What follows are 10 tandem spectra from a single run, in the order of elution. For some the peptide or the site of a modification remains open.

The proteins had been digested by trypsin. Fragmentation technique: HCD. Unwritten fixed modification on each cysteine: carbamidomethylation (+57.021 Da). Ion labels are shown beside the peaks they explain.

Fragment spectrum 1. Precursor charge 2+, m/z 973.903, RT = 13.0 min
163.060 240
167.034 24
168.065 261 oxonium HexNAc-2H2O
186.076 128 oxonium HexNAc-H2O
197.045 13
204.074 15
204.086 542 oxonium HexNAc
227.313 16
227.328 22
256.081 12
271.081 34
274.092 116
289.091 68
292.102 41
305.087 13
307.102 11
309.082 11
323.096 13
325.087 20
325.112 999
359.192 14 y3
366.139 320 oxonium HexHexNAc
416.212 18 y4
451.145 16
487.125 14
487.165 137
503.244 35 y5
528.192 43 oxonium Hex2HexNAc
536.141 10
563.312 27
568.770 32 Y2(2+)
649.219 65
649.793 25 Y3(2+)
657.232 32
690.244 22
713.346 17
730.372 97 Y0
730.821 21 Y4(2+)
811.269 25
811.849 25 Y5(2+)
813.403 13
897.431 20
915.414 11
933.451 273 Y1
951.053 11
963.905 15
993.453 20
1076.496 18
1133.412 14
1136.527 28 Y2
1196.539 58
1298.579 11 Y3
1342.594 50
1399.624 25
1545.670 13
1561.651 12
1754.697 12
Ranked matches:
* NLSGPDK with an N-glycan of about 1216 Da, composition not settled, 90%
Observed mass: 1945.791 Da

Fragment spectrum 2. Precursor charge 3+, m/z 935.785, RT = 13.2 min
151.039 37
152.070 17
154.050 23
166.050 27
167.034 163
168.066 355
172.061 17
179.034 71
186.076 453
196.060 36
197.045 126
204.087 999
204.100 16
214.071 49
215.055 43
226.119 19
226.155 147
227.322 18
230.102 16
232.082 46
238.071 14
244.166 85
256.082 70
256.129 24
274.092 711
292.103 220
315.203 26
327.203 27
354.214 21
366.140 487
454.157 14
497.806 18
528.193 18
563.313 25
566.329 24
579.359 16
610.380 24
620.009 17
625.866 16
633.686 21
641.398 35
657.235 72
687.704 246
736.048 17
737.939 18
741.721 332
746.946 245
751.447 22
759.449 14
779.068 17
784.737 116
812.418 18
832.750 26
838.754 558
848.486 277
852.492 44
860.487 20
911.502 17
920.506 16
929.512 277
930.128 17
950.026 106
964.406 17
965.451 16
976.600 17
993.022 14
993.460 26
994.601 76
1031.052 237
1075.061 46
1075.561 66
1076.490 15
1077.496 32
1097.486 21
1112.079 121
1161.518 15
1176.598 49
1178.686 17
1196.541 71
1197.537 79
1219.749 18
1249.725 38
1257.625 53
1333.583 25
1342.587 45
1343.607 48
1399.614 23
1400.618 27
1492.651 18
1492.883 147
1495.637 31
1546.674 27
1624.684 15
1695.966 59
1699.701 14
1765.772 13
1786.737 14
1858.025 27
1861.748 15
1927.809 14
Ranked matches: no reliable match
Observed mass: 2804.333 Da

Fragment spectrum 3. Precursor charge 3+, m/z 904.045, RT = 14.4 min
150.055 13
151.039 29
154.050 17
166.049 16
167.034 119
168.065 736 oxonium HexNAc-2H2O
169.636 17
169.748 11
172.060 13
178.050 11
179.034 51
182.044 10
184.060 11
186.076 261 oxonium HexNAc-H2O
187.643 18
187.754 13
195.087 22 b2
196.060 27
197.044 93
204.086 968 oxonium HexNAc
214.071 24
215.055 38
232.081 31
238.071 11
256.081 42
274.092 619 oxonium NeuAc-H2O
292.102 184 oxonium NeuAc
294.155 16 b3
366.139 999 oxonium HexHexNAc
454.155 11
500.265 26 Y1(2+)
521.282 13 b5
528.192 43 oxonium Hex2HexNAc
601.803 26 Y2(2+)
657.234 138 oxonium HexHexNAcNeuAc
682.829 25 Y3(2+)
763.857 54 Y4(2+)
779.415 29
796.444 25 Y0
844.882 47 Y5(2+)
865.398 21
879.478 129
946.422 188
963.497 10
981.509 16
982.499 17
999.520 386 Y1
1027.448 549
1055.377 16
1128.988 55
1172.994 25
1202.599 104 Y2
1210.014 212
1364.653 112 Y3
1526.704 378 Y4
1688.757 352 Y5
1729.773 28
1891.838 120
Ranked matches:
* GHVN(HexNAc4Hex5NeuAc1)ITR, 90%
Observed mass: 2709.113 Da

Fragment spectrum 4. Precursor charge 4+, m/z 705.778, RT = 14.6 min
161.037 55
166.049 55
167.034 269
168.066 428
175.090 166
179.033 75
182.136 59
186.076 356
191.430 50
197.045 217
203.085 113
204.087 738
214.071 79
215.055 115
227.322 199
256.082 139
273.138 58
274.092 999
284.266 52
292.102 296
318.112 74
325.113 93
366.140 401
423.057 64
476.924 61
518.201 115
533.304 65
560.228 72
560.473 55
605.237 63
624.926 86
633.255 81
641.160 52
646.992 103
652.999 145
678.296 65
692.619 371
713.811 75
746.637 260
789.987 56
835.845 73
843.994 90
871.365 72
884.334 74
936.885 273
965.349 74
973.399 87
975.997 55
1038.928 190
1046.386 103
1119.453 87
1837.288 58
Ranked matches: unknown
Observed mass: 2819.083 Da

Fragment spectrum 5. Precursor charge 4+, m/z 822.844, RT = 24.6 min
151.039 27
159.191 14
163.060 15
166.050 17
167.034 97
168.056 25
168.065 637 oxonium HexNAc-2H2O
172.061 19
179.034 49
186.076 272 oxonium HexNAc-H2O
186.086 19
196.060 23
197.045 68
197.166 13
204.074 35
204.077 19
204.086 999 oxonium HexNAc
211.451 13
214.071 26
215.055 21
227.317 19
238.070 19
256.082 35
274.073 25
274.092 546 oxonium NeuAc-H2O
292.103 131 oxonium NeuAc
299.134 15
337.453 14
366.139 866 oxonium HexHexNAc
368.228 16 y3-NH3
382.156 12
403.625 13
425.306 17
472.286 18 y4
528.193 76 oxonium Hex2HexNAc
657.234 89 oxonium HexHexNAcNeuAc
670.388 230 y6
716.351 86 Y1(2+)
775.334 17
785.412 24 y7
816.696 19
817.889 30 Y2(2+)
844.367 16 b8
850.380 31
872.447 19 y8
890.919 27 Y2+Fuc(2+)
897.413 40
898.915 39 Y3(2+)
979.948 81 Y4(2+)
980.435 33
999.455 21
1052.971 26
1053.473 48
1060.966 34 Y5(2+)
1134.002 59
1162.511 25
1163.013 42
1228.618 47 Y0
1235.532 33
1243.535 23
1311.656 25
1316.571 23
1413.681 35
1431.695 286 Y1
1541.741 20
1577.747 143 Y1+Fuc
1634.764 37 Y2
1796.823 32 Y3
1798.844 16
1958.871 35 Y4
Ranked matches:
* EN(HexNAc4Hex5Fuc1NeuAc1)ISDPTSPLR, 90%
Observed mass: 3287.347 Da

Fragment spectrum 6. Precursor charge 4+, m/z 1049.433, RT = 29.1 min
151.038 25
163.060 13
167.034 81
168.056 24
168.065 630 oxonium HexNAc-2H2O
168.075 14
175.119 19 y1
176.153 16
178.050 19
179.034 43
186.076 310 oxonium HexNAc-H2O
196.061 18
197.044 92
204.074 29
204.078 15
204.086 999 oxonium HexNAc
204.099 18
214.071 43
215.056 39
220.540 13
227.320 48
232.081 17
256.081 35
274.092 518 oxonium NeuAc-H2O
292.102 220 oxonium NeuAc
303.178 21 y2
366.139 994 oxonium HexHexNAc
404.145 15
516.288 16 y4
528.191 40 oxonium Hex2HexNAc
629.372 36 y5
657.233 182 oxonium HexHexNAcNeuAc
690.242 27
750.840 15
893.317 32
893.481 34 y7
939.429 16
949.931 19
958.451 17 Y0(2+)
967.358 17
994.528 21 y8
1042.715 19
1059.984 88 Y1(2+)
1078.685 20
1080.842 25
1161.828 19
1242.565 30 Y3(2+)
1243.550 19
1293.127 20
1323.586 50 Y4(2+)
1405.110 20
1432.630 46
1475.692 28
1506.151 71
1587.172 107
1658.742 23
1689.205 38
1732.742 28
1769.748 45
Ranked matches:
* QDQCIYN(HexNAc5Hex6NeuAc1)TTYLNVQR, 90%
Observed mass: 4193.703 Da

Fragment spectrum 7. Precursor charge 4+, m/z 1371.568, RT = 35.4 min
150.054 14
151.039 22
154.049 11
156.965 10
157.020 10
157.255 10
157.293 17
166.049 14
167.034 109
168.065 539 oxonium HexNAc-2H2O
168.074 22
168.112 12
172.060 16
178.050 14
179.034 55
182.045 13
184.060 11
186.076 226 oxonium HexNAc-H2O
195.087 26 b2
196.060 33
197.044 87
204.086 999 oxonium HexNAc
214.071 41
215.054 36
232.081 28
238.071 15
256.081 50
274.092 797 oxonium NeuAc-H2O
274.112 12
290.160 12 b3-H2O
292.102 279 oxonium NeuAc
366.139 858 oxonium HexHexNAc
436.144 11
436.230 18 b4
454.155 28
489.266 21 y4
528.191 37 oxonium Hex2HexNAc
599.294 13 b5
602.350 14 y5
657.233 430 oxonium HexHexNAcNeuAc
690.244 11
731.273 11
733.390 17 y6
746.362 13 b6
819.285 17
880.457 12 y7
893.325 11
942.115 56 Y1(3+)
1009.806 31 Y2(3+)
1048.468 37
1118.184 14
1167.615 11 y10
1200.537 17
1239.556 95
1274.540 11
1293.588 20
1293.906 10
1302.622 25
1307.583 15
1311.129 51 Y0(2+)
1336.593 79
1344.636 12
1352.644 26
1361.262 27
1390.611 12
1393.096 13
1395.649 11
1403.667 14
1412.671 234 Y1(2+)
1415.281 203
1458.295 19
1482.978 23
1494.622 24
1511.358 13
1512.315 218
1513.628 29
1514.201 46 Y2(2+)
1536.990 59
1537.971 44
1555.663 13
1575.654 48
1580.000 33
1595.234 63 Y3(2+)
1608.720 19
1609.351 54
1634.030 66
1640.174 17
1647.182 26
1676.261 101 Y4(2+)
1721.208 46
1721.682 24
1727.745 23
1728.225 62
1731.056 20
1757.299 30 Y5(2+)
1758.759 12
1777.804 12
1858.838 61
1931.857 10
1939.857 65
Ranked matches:
* HGIQYFNN(HexNAc5Hex6NeuAc3)NTQHSSLFMLNEVK picked at isotope +1, 90%
Observed mass: 5482.243 Da (M+1 peak)

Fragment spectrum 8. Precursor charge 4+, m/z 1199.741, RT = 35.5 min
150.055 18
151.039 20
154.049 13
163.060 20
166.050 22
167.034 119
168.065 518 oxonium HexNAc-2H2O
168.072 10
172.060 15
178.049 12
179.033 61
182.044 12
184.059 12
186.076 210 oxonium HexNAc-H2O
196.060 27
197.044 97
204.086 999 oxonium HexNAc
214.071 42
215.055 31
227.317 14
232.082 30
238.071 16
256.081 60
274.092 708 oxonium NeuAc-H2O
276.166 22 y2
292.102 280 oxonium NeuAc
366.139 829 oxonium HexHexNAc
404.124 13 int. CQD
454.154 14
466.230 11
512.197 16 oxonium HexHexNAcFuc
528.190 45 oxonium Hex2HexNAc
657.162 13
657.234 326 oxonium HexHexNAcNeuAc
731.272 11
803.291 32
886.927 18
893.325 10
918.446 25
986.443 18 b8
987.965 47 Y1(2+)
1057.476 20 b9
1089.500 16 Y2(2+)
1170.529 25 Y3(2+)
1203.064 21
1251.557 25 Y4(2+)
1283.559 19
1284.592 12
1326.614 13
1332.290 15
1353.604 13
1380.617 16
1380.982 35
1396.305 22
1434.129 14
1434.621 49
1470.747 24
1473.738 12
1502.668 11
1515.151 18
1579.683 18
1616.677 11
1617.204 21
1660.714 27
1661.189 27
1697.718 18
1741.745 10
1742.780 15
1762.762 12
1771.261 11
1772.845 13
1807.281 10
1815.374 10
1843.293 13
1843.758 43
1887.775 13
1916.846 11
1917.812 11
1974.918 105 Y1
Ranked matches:
* VCQDCPLLAPLNDTR plus an N-glycan near 3024 Da; its composition is open, 90%
Observed mass: 4794.935 Da

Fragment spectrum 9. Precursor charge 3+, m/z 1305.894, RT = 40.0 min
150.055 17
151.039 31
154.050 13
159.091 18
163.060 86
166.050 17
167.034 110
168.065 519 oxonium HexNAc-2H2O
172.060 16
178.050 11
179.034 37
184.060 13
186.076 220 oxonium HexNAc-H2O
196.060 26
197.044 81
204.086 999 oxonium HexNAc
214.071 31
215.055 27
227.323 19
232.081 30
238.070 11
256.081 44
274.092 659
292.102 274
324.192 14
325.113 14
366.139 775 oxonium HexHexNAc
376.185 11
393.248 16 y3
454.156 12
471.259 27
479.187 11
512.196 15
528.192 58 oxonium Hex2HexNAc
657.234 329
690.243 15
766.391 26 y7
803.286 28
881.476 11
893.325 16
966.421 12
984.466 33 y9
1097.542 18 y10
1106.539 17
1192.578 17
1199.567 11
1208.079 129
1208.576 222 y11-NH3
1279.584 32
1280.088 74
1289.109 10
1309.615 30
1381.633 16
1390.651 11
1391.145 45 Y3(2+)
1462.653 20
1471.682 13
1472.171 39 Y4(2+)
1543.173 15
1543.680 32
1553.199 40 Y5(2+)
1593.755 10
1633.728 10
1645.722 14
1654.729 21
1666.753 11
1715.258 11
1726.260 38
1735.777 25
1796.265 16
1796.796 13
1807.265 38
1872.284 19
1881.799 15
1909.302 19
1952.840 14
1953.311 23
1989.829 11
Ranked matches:
* TLNQSSDELQLSMGNAMFVK, glycosylated (about 1703 Da of glycan, composition uncertain), 90%
Observed mass: 3914.660 Da

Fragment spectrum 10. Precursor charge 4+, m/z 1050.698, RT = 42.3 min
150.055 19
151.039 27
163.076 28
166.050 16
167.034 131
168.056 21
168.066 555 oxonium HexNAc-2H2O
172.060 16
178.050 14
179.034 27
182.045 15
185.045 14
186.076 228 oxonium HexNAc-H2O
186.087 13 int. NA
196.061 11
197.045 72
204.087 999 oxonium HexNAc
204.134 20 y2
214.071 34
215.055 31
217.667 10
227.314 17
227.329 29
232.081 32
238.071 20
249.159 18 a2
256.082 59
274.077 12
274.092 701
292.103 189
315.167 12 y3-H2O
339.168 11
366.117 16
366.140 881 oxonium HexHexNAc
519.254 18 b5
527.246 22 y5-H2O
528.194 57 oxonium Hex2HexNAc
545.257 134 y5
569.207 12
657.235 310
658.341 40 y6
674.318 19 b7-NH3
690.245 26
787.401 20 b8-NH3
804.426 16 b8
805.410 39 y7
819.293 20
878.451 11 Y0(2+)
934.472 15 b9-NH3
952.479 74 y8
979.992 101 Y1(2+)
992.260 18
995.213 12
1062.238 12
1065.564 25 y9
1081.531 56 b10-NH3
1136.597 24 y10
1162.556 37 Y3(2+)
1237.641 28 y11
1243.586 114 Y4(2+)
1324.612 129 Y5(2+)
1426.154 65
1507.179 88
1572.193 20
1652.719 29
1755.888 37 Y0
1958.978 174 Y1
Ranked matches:
* YLGNATAIFFLPDEGK carrying about 2442 Da of N-glycan of unsettled composition, taking the precursor as the M+2 isotope peak, 90%
Observed mass: 4198.763 Da